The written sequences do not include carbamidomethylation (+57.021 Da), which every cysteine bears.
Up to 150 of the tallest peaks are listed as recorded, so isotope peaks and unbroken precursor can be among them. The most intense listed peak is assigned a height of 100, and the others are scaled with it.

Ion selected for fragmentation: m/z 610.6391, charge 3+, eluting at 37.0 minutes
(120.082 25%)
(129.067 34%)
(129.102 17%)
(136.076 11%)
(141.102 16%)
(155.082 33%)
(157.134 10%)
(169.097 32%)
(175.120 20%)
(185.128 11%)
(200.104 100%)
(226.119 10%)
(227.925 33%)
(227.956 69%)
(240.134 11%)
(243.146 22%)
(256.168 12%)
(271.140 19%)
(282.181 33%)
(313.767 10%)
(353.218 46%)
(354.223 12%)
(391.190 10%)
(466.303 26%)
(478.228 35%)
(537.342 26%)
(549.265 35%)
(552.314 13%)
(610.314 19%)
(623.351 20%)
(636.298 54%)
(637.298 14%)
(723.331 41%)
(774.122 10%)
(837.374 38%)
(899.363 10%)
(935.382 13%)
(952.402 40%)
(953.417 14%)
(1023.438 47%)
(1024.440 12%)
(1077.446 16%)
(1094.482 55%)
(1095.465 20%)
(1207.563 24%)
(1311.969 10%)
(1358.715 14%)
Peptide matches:
#1 GAAAPALALAADNSSASSER: 99%
Chemical formula: C74H124N24O30
Theoretical neutral mass: 1828.8915 Da
Error: +2.2 ppm
Share of listed intensity explained: 74%
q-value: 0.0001
Measured neutral mass: 1828.895 Da
Residues whose order the peaks leave open: G1-A2, P5-L7, S17-E19
Ion assignments:
* 200.104 = b3
* 1094.482 = y11
* 636.298 = y6
* 1023.438 = y10
* 353.218 = internal APAL
* 723.331 = y7
* 952.402 = y9
* 837.374 = y8
* 549.265 = y5
* 478.228 = y4
* 129.067 = b2
* 282.181 = internal PAL
* 169.097 = internal AP
* 466.303 = internal PALAL
* 537.342 = internal PALALA
* 1207.563 = y12
* 243.146 = a4
* 623.351 = b8
* 175.120 = y1
* 271.140 = b4
* 1077.446 = y11-17
* 141.102 = internal AP-28
* 637.298 = y6 M+1
* 935.382 = y9-17
* 552.314 = b7
* 1024.440 = y10 M+1
* 256.168 = internal ALA
* 354.223 = internal APAL M+1
* 240.134 = internal AAP
* 185.128 = internal AL
* 157.134 = internal AL-28

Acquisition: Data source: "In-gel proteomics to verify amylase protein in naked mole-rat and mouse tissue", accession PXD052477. Species listed for the study: Mus musculus and Heterocephalus glaber. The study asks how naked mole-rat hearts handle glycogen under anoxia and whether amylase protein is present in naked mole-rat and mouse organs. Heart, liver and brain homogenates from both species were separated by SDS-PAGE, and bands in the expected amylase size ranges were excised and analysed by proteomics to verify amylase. Sample details: extract: in-gel tryptic digest. The digesting enzyme was trypsin. Run on Orbitrap Exploris 480, fragmented with HCD.